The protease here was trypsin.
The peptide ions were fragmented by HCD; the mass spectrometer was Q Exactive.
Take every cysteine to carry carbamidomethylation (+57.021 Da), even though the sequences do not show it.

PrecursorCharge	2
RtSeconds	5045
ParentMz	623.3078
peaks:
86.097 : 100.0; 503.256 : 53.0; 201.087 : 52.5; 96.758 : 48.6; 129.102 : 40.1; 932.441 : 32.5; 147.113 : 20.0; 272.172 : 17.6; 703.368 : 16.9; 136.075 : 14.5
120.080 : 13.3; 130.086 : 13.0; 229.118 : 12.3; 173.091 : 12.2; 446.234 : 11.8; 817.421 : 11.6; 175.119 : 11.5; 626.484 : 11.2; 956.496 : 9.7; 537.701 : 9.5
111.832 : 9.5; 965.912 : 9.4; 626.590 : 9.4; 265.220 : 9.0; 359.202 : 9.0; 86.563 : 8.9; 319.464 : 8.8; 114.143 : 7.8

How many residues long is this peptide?
The peptide has 12 residues.

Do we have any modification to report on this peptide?
Nope.

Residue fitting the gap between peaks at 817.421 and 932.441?
For a gap of 115.020, the match is aspartate (D), with residue mass 115.027.

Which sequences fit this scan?
EAIDNSIGSPSR - 0.99

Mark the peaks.
* 86.097 = imm. L/I
* 173.091 = a2+
* 175.119 = y1+
* 201.087 = b2+
* 229.118 = int ID
* 359.202 = y3+
* 446.234 = y4+
* 503.256 = y5+
* 703.368 = y7+
* 817.421 = y8+
* 932.441 = y9+